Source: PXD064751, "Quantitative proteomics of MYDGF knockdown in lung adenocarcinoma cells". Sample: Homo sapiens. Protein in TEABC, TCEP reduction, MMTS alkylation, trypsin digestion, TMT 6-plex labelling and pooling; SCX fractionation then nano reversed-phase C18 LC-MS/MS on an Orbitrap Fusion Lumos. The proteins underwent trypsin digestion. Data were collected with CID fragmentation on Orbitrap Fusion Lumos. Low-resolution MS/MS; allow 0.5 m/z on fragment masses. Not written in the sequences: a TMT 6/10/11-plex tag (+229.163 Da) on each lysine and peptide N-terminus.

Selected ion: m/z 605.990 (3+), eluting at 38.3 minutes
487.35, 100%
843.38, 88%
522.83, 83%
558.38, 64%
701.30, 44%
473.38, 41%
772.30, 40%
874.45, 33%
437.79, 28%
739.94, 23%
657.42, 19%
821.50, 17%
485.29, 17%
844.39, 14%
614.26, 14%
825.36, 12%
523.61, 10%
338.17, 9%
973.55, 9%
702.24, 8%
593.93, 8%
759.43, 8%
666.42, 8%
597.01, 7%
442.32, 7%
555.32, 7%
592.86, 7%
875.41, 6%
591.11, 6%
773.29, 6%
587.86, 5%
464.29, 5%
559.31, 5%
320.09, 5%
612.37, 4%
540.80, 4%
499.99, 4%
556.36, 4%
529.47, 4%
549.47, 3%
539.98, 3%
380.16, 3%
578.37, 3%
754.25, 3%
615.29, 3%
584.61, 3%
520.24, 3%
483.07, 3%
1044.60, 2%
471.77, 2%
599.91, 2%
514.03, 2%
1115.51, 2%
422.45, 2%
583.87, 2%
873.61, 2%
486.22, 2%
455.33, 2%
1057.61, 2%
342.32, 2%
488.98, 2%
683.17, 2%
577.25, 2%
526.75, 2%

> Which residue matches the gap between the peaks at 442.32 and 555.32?
Gap: 113.00 | Match: leucine or isoleucine (L/I) | Residue mass: 113.08

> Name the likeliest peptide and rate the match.
IVIGM[+15.9949]DVAASEFYR (high)

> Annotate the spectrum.
  338.17 y2
  437.79 b6^2
  442.32 b2
  471.77 y8^2
  485.29 y3
  486.22 y3 isotope
  487.35 b7^2
  522.83 b8^2
  529.47 y9^2
  555.32 b3
  558.38 b9^2
  592.86 b10-18^2
  593.93 y10-18^2
  612.37 b4
  614.26 y4
  615.29 y4 isotope
  657.42 b11-18^2
  666.42 b11^2
  701.30 y5
  702.24 y5 isotope
  739.94 b12^2
  759.43 b5
  772.30 y6
  773.29 y6 isotope
  821.50 b13^2
  825.36 y7-18
  843.38 y7
  844.39 y7 isotope
  874.45 b6
  875.41 b6 isotope
  973.55 b7
  1044.60 b8

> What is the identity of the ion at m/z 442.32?
The m/z 442.32 peak is b2, meaning the first 2 residues (IV), charge 1+.

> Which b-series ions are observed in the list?
b2, b3, b4, b5, b6, b7, b8, b9, b11, b12 and b13.

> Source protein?
Gamma-enolase (ENO2, P09104), residues 240 to 253.

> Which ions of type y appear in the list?
y2, y3, y4, y5, y6, y7, y8 and y9.